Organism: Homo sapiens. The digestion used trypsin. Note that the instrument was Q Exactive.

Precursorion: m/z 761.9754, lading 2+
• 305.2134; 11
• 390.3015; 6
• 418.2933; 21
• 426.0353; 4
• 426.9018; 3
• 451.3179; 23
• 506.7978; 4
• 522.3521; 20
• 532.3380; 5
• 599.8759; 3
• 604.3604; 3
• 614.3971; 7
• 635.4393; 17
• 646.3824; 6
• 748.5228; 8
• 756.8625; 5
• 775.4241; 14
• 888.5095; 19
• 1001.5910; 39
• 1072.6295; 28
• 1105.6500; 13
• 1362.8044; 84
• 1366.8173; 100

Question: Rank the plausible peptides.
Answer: (+304.21)-LNNELLAK(+304.21) 0.99

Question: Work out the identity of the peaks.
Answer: 305.2134 [cleaved tag], 390.3015 [a1], 418.2933 [b1], 451.3179 [y1], 522.3521 [y2], 532.3380 [b2], 635.4393 [y3], 646.3824 [b3], 748.5228 [y4], 775.4241 [b4], 888.5095 [b5], 1001.5910 [b6], 1072.6295 [b7], 1105.6500 [y7]

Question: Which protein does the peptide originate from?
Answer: Alpha-1-antiproteinase (SERPINA1, P34955, Bos taurus), residues 289 to 296.

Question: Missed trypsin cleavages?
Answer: It has none.

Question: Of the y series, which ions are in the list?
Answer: y1, y2, y3, y4 and y7.

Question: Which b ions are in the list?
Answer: b1, b2, b3, b4, b5, b6 and b7.